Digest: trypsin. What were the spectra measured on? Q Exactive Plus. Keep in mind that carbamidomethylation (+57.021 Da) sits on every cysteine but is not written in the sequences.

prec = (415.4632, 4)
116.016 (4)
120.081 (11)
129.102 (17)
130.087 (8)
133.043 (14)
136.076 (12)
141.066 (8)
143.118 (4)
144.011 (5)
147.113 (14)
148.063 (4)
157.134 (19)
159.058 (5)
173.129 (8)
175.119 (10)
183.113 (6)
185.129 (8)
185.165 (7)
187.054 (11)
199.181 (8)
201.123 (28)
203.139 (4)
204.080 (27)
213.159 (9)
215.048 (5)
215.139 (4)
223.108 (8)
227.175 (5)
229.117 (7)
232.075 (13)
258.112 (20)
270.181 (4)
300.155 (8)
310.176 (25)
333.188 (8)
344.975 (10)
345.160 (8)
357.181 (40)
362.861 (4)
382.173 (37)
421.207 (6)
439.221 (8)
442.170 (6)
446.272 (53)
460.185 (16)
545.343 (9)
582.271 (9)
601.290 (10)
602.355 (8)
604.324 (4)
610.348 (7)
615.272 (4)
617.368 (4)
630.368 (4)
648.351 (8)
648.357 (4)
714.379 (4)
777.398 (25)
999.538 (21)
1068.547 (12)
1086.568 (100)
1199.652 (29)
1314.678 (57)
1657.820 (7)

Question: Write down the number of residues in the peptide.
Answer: The peptide is 14 residues long.

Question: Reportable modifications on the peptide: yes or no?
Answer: No.

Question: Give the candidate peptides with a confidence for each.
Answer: {"CALDISGRPHLEYK": "almost certain"}

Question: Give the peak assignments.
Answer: y1-H2O+ = 129.102, y1-NH3+ = 130.087, a1+ = 133.043, immonium Y = 136.076, y1+ = 147.113, internal-AL-CO = 157.134, internal-IS-CO = 173.129, internal-IS-H2O = 183.113, internal-AL = 185.129, internal-IS = 201.123, a2+ = 204.080, internal-LD = 229.117, b2+ = 232.075, internal-ALD = 300.155, y2+ = 310.176, b3+ = 345.160, y9+++ = 362.861, y3-H2O+ = 421.207, y3+ = 439.221, b4+ = 460.185, y12++ = 714.379, y8+ = 999.538, y9+ = 1086.568, y10+ = 1199.652, y11+ = 1314.678

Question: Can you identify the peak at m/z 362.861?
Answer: m/z 362.861 is identified as y9+++, representing the last 9 residues (SGRPHLEYK), charge 3+.

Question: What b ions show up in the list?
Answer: b2, b3 and b4.

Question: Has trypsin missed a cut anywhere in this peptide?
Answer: There are none.